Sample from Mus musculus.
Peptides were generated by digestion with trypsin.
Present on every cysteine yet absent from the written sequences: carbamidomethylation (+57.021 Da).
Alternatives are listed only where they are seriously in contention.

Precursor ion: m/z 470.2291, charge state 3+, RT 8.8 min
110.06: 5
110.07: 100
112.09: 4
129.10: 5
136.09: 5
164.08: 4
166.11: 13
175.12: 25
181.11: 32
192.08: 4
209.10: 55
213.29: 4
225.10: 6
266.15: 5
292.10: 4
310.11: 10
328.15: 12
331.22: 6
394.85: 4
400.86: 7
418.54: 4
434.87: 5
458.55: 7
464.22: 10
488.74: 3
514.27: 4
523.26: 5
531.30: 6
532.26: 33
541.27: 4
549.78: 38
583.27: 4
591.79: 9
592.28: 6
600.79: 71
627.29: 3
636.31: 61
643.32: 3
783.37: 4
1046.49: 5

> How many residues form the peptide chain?
Residue count: 12.

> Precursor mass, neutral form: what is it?
The neutral mass is 1407.665 Da, from (m/z − 1.00728) × 3.

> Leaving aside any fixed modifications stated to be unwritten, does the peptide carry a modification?
Negative.

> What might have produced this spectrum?
HAHSQSTEAERR
Probability correct: 0.99

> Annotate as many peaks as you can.
Imm-H: 110.07
Imm-R-17: 112.09
y2^2+: 166.11
y1: 175.12
a2: 181.11
b2: 209.10
internal HS: 225.10
y4^2+: 266.15
b3-18: 328.15
y2: 331.22
y10^3+: 400.86
prec-18^3+: 464.22
y8^2+: 488.74
y4-17: 514.27
y9-18^2+: 523.26
y4: 531.30
y9^2+: 532.26
y10-18^2+: 591.79
y10-17^2+: 592.28
y10^2+: 600.79
y11-18^2+: 627.29
y11^2+: 636.31
y5-17: 643.32
y9-17: 1046.49